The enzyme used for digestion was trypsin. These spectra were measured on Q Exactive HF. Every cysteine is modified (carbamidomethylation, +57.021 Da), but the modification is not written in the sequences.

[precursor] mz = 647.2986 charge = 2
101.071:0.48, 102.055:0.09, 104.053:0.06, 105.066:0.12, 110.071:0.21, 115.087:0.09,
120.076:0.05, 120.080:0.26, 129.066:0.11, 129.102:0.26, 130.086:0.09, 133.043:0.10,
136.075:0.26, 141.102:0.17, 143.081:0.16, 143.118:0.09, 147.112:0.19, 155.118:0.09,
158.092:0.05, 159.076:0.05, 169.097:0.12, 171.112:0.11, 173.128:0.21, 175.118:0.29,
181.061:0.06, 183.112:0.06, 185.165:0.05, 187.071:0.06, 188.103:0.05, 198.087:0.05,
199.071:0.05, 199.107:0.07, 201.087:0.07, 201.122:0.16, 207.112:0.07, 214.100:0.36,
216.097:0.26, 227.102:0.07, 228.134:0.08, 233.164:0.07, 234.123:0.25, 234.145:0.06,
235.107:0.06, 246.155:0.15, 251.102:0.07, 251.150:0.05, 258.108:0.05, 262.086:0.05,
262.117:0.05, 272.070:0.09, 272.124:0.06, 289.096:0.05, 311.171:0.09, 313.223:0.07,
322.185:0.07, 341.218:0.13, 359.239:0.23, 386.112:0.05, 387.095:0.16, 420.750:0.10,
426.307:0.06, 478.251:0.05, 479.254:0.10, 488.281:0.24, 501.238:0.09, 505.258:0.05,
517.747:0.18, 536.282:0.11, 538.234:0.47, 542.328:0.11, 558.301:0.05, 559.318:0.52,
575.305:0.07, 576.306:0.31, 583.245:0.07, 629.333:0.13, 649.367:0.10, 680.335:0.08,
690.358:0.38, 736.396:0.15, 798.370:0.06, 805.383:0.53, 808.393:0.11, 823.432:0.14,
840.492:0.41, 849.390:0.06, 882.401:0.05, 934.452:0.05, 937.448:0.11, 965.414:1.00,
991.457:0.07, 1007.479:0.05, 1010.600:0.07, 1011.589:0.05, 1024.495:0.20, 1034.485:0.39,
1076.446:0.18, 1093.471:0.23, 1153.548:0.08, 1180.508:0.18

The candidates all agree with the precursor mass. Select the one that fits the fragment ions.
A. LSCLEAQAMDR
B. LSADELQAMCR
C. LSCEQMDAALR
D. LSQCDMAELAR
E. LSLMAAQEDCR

LSQCDMAELAR (D).

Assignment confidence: confident, 99%
What each peak is:
m/z 101.07: imm Q
m/z 102.06: imm E
m/z 104.05: imm M
m/z 133.04: imm C(cam)
m/z 158.09: y1-NH3
m/z 173.13: a2
m/z 175.12: y1
m/z 183.11: b2-H2O
m/z 201.12: b2
m/z 246.16: y2
m/z 311.17: b3-H2O
m/z 359.24: y3
m/z 488.28: y4
m/z 538.23: y9-H2O 2+
m/z 559.32: y5
m/z 690.36: y6
m/z 805.38: y7
m/z 965.41: y8
m/z 1076.45: y9-NH3
m/z 1093.47: y9
m/z 1180.51: y10